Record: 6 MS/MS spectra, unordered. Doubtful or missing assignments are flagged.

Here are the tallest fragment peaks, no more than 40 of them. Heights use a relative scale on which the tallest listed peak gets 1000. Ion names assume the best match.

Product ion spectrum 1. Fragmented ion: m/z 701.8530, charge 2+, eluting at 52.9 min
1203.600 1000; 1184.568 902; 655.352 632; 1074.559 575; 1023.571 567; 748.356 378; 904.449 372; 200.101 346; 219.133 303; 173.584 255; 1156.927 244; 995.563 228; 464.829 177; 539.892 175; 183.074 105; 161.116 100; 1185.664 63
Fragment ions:
b2-NH3 183.07
b2 200.10
y2 219.13
b6 655.35
y7 748.36
y8 904.45
a10 995.56
b10 1023.57
y10 1074.56
b11 1184.57
y11 1203.60
Rank 1: AQEGLRPGTLC[+58.0055]TV
Confidence: highly likely
Measured neutral mass: 1401.691 Da

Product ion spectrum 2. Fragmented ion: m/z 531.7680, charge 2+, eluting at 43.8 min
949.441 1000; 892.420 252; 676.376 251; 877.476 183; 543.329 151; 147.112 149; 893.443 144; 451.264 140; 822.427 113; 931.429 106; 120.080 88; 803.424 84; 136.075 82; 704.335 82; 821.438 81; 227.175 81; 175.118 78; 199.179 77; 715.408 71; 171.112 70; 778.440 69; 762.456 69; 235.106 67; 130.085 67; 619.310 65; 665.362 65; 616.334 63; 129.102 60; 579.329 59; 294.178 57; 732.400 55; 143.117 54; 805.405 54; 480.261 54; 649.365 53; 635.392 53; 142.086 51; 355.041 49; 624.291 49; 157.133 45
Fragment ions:
y1-H2O 129.10
y1-NH3 130.09
a2 143.12
y1 147.11
b2 171.11
y4 543.33
y5 704.34
y7 892.42
y8-H2O 931.43
y8 949.44
Rank 1: IGSTC[+58.0055]PWLK
Confidence: highly likely
Measured neutral mass: 1061.521 Da

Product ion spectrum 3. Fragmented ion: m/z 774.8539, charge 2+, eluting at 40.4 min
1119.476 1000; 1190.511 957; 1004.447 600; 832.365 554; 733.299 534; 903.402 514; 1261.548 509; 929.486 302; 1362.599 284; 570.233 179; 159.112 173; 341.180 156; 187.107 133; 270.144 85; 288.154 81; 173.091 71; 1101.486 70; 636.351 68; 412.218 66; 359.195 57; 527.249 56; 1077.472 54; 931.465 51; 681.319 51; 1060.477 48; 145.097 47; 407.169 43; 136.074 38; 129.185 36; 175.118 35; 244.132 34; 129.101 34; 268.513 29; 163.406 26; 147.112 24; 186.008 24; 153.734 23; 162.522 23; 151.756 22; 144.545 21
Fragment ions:
imm Y 136.07
int TA-CO 145.10
a2 159.11
int TA 173.09
y1 175.12
b2 187.11
b3-H2O 270.14
b3 288.15
b4-H2O 341.18
b4 359.20
y3 407.17
b5-H2O 412.22
b6-H2O 527.25
y4 570.23
y5 733.30
y6 832.37
y7 903.40
y8 1004.45
y9 1119.48
y10 1190.51
y11 1261.55
y12 1362.60
Rank 1: SVTAADTAVYYC[+58.0055]AR
Confidence: highly likely
Measured neutral mass: 1547.693 Da

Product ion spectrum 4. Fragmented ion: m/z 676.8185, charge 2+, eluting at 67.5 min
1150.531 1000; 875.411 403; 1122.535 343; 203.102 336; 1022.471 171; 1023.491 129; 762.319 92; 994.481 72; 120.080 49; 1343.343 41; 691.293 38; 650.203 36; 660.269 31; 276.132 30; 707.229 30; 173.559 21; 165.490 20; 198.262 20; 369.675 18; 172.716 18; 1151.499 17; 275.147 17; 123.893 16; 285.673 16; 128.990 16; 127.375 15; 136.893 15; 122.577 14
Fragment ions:
imm F 120.08
y2 203.10
int FQ 276.13
b5 691.29
b6 762.32
b7 875.41
a8 994.48
b8 1022.47
a9 1122.54
b9 1150.53
Rank 1: FRC[+58.0055]PEALFQPS
Confidence: about even
Lower-ranked matches: FRC[+58.0055]PEAIFQPS (about even)
I/L variants: identical fragment masses.
Measured neutral mass: 1351.622 Da

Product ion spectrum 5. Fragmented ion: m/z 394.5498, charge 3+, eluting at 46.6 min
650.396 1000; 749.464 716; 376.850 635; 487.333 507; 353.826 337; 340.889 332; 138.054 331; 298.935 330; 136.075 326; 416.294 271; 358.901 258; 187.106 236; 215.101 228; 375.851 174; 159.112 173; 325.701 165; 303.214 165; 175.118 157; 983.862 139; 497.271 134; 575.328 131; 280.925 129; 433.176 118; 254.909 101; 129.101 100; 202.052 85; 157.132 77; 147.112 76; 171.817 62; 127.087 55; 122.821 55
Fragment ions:
imm Y 136.08
y1 175.12
int DV-CO 187.11
int DV 215.10
y2 303.21
y5 2+ 325.70
y3 416.29
b4 433.18
y4 487.33
y5 650.40
y6 749.46
Rank 1: AM(+15.99)DVVYALKR
Confidence: almost certain
Mass error: +0.1 ppm; Measured neutral mass: 1180.628 Da

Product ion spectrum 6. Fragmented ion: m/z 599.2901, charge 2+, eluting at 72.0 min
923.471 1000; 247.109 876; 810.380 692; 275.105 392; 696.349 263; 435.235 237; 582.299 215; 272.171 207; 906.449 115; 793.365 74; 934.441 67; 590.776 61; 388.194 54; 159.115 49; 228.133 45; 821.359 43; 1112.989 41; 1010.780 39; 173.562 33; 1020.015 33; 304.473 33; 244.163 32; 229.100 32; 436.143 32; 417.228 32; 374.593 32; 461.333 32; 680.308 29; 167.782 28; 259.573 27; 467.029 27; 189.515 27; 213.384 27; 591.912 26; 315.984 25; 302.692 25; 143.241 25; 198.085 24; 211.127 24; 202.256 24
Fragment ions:
int LN 228.13
a2 247.11
y2 272.17
b2 275.11
b3 388.19
y3 435.24
y4 582.30
parent-NH3 2+ 590.78
y5 696.35
y6-NH3 793.37
y6 810.38
y7-NH3 906.45
y7 923.47
Rank 1: C[+58.0055]LLNNFYPR
Confidence: highly likely
Measured neutral mass: 1196.566 Da

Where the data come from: This one is from Homo sapiens. Proteomic characterisation of human kidney matrix stones to describe their protein composition. Three stones from patients with nephrolithiasis were each analysed in up to three technical replicate LC-MS/MS runs, without a comparison group. Stones ground on dry ice, extracted in guanidine HCl/EDTA, FASP with trypsin digestion, C18 and SDB-RPS StageTip cleanup; nanoLC-MS/MS on Orbitrap Fusion, EasySpray C18, positive mode DDA top 20 HCD. The proteins were cleaved with trypsin. Measured on Orbitrap Fusion.